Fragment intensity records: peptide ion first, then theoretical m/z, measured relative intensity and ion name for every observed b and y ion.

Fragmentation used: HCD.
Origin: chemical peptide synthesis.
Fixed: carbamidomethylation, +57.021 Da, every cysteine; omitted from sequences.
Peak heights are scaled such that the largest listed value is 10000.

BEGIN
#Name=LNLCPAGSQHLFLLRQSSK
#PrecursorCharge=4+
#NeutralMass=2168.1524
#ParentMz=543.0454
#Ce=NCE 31
Ion m/z	INTENSITY	Annotation
1091.66	398	y9
978.57	982	y8
914.98	907	y16^2
834.96	10000	y15^2
831.50	456	y7
786.44	2791	y14^2
750.92	2881	y13^2
726.38	201	b13^2
722.41	543	y12^2
686.03	269	y18^3
678.89	288	y11^2
614.86	649	y10^2
610.32	2739	y16^3
556.98	7856	y15^3
546.33	515	y9^2
524.63	526	y14^3
501.25	304	b4
500.95	172	y13^3
489.79	181	y8^2
449.24	137	y4
410.24	234	y10^3
341.22	2242	b3
234.14	219	y2
228.13	4529	b2
147.11	493	y1
END

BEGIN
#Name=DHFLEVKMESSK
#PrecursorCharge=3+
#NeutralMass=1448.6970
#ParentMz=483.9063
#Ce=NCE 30
Ion m/z	INTENSITY	Annotation
937.47	1630	y8
808.42	1448	y7
741.36	2324	b6
709.35	3589	y6
642.29	5049	b5
599.31	4758	y10^2
581.26	9243	y5
565.27	959	b9^2
525.78	1572	y9^2
513.25	2871	b4
469.24	294	y8^2
450.22	2220	y4
404.72	3516	y7^2
400.16	4805	b3
355.18	2050	y6^2
321.18	2043	y3
257.13	323	b4^2
253.09	10000	b2
234.14	1302	y2
147.11	2089	y1
END

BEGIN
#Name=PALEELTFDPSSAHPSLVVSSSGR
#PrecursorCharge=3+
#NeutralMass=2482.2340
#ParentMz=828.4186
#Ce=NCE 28
Ion m/z	INTENSITY	Annotation
1467.76	713	y15
1193.60	506	y23^2
1158.08	1707	y22^2
1125.60	808	y11
1101.54	2209	y21^2
1037.02	2358	y20^2
1016.49	1837	b9
988.54	5410	y10
972.49	3230	y19^2
915.95	6104	y18^2
901.47	731	b8
865.43	3677	y17^2
804.46	446	y8
791.89	2688	y16^2
754.40	1084	b7
748.36	1219	b14^2
734.38	10000	y15^2
691.37	792	y7
653.35	2468	b6
642.34	580	y13^2
592.30	566	y6
563.30	823	y11^2
540.27	2986	b5
494.77	443	y10^2
493.24	575	y5
411.22	2467	b4
282.18	2800	b3
175.12	281	y1
169.10	3970	b2
END

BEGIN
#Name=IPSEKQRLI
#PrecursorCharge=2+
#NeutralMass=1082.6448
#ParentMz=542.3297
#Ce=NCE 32
Ion m/z	INTENSITY	Annotation
970.57	1536	y8
873.52	2861	y7
839.47	87	b7
786.48	822	y6
657.44	923	y5
555.31	102	b5
529.35	630	y4
485.79	10000	y8^2
476.78	787	b8^2
437.26	1130	y7^2
427.22	97	b4
420.24	591	b7^2
401.29	178	y3
393.75	167	y6^2
329.22	133	y5^2
298.18	91	b3
211.14	367	b2
132.10	38	y1
END

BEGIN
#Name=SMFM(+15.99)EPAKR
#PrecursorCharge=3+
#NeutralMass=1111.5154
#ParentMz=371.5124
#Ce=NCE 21
Ion m/z	INTENSITY	Annotation
747.38	134	y6
600.35	825	y5
513.25	1195	y8^2
471.30	880	y4
447.73	10000	y7^2
374.25	31	y3
374.19	797	y6^2
303.21	18	y2
300.68	30	y5^2
236.16	89	y4^2
219.08	584	b2
175.12	189	y1
END

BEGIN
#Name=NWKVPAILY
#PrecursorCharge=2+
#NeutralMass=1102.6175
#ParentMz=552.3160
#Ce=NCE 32
Ion m/z	INTENSITY	Annotation
922.55	1255	b8
809.47	8071	b7
696.38	4553	b6
528.29	4546	b4
429.22	1338	b3
301.13	1664	b2
295.17	5381	y2
182.08	10000	y1
END

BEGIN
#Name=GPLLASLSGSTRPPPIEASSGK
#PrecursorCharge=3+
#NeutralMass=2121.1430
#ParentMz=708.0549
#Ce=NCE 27
Ion m/z	INTENSITY	Annotation
1383.72	41	y14
1140.64	130	b12
988.53	38	b21^2
984.54	1360	y20^2
984.54	1360	b11
982.52	731	y10
928.00	4397	y19^2
871.46	10000	y18^2
835.94	6440	y17^2
792.42	1637	y16^2
788.41	71	y8
739.43	98	b8
735.88	3030	y15^2
692.36	1625	y14^2
691.36	32	y7
663.85	246	y13^2
652.40	184	b7
620.34	120	y12^2
578.28	106	y6
570.82	186	b12^2
569.81	103	y11^2
539.32	247	b6
491.76	228	y10^2
452.29	972	b5
449.24	259	y5
443.24	35	y9^2
381.25	1074	b4
378.20	157	y4
291.17	156	y3
268.17	3469	b3
204.13	203	y2
155.08	2075	b2
147.11	162	y1
END

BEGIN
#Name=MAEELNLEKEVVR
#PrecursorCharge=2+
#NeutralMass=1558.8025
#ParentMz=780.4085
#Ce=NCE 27
Ion m/z	INTENSITY	Annotation
1428.77	520	y12
1385.70	807	b12
1357.73	2008	y11
1286.63	670	b11
1228.69	2905	y10
1187.56	1074	b10
1099.65	5034	y9
1058.52	172	b9
986.56	10000	y8
930.42	793	b8
872.52	4597	y7
801.38	1311	b7
759.44	6211	y6
714.89	6362	y12^2
688.30	1277	b6
679.37	8086	y11^2
630.39	4165	y5
614.85	4753	y10^2
594.28	129	b10^2
574.25	1697	b5
550.33	2766	y9^2
502.30	2426	y4
493.79	839	y8^2
461.17	4700	b4
436.76	142	y7^2
373.26	2274	y3
332.13	3640	b3
274.19	1293	y2
203.08	3733	b2
175.12	2769	y1
END

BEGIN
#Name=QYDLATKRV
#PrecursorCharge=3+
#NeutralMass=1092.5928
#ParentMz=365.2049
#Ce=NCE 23
Ion m/z	INTENSITY	Annotation
687.45	489	y6
574.37	3032	y5
503.33	3621	y4
488.76	297	b8^2
483.27	3037	y8^2
401.74	10000	y7^2
344.23	4392	y6^2
287.69	5054	y5^2
274.19	295	y2
252.17	1331	y4^2
118.09	1140	y1
END

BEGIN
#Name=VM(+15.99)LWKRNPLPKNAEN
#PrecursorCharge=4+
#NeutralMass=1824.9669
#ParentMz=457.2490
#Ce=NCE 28
Ion m/z	INTENSITY	Annotation
690.40	857	b11^2
672.33	10000	y6
626.36	508	b10^2
577.83	2086	b9^2
576.31	469	y14^3
565.31	2717	b14^3
522.30	1299	b13^3
521.29	999	b8^2
472.76	1288	b7^2
385.55	1432	b9^3
360.20	450	b3
347.86	715	b8^3
336.67	568	y6^2
247.11	1694	b2
133.06	9409	y1
END

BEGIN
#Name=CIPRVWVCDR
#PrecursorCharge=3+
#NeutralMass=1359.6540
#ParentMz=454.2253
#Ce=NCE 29
Ion m/z	INTENSITY	Annotation
834.39	316	y6
735.32	215	y5
626.34	39	b5
600.82	339	y9^2
549.24	320	y4
544.28	10000	y8^2
536.26	182	b8^2
495.75	111	y7^2
450.18	366	y3
290.15	46	y2
275.13	29	y4^2
274.12	281	b2
264.14	41	b4^2
175.12	599	y1
END